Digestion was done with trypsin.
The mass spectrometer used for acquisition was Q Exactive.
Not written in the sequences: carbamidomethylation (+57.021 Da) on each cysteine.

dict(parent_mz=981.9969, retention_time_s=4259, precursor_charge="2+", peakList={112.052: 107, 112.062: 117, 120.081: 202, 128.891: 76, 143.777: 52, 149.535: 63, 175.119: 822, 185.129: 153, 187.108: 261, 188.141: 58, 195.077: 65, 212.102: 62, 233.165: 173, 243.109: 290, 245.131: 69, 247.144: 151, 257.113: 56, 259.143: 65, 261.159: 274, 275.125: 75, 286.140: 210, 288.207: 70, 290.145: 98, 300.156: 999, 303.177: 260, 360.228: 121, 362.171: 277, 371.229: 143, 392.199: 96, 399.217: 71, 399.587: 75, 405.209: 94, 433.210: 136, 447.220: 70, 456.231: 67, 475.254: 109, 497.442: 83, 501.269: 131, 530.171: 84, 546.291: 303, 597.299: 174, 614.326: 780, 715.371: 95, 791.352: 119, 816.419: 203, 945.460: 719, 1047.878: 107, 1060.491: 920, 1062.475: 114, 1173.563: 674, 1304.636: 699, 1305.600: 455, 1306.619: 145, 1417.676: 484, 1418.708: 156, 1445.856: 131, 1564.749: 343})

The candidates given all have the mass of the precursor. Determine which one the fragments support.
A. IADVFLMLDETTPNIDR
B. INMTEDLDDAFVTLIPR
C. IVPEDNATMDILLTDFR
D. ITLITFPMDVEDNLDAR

Option A. b and y ions matched in the spectrum: 15 for A, 1 for B, 1 for C and 1 for D.

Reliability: 99%
Assignments: Imm-F = 120.08; y1 = 175.12; b2 = 185.13; int. PN = 212.10; int. FL-CO = 233.17; int. LM = 245.13; int. VF = 247.14; int. FL = 261.16; int. ADV = 286.14; y2 = 290.15; b3 = 300.16; int. VFL = 360.23; int. DVF = 362.17; a4 = 371.23; int. FLM = 392.20; b4 = 399.22; int. ADVF = 433.21; int. DVFL = 475.25; b5 = 546.29; y5-NH3 = 597.30; y5 = 614.33; y6 = 715.37; y7 = 816.42; y8 = 945.46; y9 = 1060.49; y10 = 1173.56; y11 = 1304.64; y12 = 1417.68; y13 = 1564.75